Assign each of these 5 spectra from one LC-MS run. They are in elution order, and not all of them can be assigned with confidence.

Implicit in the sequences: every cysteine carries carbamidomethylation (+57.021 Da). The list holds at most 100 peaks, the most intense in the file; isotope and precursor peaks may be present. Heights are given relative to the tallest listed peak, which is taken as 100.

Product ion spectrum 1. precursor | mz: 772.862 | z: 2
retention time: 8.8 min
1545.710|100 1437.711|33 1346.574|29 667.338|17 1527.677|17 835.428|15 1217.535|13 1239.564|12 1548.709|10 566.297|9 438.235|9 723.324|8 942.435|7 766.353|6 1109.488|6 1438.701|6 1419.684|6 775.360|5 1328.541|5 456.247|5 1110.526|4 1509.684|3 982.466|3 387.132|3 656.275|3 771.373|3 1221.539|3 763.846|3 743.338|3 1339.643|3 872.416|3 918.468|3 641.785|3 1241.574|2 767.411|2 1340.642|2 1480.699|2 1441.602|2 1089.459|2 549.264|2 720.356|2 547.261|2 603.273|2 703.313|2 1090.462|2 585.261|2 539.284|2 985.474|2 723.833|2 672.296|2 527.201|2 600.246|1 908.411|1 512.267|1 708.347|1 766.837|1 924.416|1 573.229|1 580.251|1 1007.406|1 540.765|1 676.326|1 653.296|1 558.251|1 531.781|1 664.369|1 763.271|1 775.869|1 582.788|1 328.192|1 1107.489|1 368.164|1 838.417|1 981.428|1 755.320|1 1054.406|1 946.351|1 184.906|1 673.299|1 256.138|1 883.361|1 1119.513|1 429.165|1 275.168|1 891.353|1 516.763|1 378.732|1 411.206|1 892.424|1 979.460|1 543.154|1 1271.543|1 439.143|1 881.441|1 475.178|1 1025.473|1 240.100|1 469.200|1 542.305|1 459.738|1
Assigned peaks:
- 275.17: y2
- 328.19: b3
- 438.24: y3
- 456.25: b4
- 549.26: y4-NH3
- 566.30: y4
- 667.34: y5
- 723.32: y11++
- 763.85: prec-H2O++
- 1089.46: y8
- 1090.46: y8 M+1
- 1107.49: b9
- 1217.54: y9
- 1328.54: y10-H2O
- 1346.57: y10
Peptide: VVEQM[Dioxidation]CVTQYQK
Confidence in the match: 90%

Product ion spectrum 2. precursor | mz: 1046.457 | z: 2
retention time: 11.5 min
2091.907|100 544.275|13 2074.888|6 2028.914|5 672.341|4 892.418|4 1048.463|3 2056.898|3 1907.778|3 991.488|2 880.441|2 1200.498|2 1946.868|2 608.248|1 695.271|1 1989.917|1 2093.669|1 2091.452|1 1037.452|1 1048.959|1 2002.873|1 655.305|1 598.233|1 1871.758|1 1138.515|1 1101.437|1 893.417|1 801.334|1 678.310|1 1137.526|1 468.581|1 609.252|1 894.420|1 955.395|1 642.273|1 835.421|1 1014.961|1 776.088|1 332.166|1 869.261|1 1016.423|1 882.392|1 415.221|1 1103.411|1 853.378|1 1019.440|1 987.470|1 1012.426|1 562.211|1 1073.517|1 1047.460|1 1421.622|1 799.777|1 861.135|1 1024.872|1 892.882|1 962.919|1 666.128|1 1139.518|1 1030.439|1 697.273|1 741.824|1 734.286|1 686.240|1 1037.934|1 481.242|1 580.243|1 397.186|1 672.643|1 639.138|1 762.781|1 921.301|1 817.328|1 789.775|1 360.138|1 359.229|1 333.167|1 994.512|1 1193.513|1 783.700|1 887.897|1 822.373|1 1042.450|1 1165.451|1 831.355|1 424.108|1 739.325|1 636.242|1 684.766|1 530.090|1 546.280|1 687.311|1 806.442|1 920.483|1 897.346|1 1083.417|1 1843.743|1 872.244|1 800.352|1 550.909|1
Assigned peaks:
- 544.28: y5
- 608.25: b5
- 609.25: b5 M+1
- 655.31: y6-NH3
- 672.34: y6
- 695.27: b6
- 734.29: b7-H2O
- 892.42: y8
- 893.42: y8 M+1
- 894.42: y8 M+2
- 991.49: y9
- 1037.45: prec-H2O++
- 1037.93: prec-NH3++
- 1083.42: b10-H2O
- 1101.44: b10
- 1138.52: y10
- 1139.52: y10 M+1
- 1200.50: b11
- 1907.78: y17
- 2002.87: y18-H2O
- 2091.91: prec
Peptide: ALMM[Dioxidation]ESGTTM[Oxidation]VGYQPQGDK
Confidence in the match: 25%
Next best: ALM[Dioxidation]MESGTTM[Oxidation]VGYQPQGDK [15%]
Positional isomers that this scan does not fully resolve.

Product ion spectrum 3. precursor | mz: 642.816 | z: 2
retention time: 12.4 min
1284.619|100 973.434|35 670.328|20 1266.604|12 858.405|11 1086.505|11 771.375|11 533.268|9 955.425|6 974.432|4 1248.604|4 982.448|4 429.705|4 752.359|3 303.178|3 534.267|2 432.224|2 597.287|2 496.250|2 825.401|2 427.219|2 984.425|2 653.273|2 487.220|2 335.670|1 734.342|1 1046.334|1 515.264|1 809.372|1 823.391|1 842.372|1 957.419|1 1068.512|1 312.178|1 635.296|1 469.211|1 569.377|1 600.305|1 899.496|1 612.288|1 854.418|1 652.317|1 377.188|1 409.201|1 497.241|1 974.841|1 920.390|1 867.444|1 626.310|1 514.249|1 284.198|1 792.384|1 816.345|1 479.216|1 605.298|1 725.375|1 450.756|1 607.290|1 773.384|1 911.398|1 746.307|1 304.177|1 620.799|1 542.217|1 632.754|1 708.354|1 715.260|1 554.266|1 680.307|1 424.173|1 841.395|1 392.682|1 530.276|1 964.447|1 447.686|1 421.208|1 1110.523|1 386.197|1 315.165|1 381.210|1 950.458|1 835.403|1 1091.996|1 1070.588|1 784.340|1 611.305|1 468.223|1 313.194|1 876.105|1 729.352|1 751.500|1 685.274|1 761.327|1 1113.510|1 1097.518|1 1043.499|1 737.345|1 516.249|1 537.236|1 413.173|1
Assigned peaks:
- 284.20: a3
- 303.18: y2
- 335.67: y5++
- 377.19: y6-H2O++
- 427.22: b4
- 429.71: y7++
- 432.22: y3
- 487.22: y8++
- 514.25: b5
- 533.27: y4
- 534.27: y4 M+1
- 597.29: b6-H2O
- 600.31: y10++
- 652.32: y5-H2O
- 670.33: y5
- 734.34: b7-H2O
- 752.36: b7
- 771.38: y6
- 835.40: b8-H2O
- 858.41: y7
- 955.43: y8-H2O
- 973.43: y8
- 974.43: y8 M+1
- 982.45: b9
- 1068.51: y9-H2O
- 1284.62: prec
Peptide: [Formyl]-GIIDSTHTEQR
Confidence in the match: 85%

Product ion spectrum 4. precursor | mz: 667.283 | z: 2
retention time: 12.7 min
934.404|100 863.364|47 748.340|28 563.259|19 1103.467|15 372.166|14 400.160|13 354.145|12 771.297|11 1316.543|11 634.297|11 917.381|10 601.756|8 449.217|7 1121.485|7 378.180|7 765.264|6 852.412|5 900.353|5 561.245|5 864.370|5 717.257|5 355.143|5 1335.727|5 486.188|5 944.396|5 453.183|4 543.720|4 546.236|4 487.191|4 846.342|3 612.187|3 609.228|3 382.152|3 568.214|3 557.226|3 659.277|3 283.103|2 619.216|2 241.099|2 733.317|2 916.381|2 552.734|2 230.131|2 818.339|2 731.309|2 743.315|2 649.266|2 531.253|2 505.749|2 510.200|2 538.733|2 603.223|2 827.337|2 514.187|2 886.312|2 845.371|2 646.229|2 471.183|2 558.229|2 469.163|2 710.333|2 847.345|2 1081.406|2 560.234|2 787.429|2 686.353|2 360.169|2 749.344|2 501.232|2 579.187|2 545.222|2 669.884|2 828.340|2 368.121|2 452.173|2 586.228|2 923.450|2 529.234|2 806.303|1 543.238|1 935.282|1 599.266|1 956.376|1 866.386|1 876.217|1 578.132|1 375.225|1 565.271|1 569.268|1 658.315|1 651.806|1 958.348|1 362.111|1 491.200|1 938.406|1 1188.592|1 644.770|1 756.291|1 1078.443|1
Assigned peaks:
- 360.17: y3-H2O
- 372.17: a3
- 378.18: y3
- 382.15: b3-H2O
- 400.16: b3
- 449.22: y4
- 453.18: b4-H2O
- 487.19: internal-WADN
- 546.24: y5-NH3
- 558.23: a5
- 563.26: y5
- 568.21: b5-H2O
- 586.23: b5
- 634.30: y6
- 731.31: y7-NH3
- 743.32: a7
- 748.34: y7
- 749.34: y7 M+1
- 771.30: b7
- 846.34: y8-NH3
- 847.35: y8-NH3 M+1
- 863.36: y8
- 864.37: y8 M+1
- 917.38: y9-NH3
- 934.40: y9
- 956.38: b9
Peptide: [Formyl]-NAWADNANACAK
Confidence in the match: 85%

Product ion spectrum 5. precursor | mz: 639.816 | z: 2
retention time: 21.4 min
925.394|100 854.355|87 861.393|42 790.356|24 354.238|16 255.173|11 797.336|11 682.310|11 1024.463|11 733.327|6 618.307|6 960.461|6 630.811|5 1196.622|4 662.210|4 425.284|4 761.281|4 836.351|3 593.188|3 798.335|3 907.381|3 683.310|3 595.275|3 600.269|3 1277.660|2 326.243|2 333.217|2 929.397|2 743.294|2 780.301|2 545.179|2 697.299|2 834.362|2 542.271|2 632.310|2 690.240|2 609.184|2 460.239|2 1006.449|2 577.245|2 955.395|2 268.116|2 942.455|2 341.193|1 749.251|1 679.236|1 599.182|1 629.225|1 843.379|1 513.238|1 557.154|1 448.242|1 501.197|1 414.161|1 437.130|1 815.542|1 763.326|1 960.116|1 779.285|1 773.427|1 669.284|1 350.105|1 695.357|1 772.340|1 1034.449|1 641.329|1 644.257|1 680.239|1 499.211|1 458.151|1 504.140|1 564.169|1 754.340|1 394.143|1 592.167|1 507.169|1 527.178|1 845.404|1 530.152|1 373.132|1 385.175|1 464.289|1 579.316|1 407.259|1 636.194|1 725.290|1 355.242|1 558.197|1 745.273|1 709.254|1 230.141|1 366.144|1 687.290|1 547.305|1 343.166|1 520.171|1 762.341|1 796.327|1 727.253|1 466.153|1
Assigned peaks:
- 255.17: b2
- 326.24: a3
- 333.22: y3
- 350.11: internal-DSM[Oxidation]
- 354.24: b3
- 355.24: b3 M+1
- 407.26: b4-H2O
- 425.28: b4
- 448.24: y4
- 464.29: b5-H2O
- 579.32: b6-H2O
- 595.28: y5
- 618.31: y6-CH4SO
- 630.81: prec-H2O++
- 682.31: y6
- 683.31: y6 M+1
- 780.30: y7-NH3
- 790.36: y8-CH4SO
- 797.34: y7
- 798.34: y7 M+1
- 836.35: y8-H2O
- 854.36: y8
- 861.39: y9-CH4SO
- 907.38: y9-H2O
- 925.39: y9
- 960.46: y10-CH4SO
- 1006.45: y10-H2O
- 1024.46: y10
Peptide: [Formyl]-ILVAGDSM[Oxidation]DSVK
Confidence in the match: 85%

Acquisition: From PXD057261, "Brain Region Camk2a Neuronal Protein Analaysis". This sample is of Mus musculus origin. Camk2a+ excitatory neurons in mice were labelled in vivo with a cell-type-specific BONCAT tool (mutant PheRS expressed under Camk2a-Cre), brain regions were dissected, and labelled nascent proteins were enriched and analysed by LC-MS. These runs compare cortex from a BONCAT transgenic mouse with a wild-type background control to identify labelled neuronal proteins. Conditions of this sample: extract: BONCAT-labelled protein enrichment (DBCO beads). Digestion protease: trypsin. The instrument was timsTOF Pro.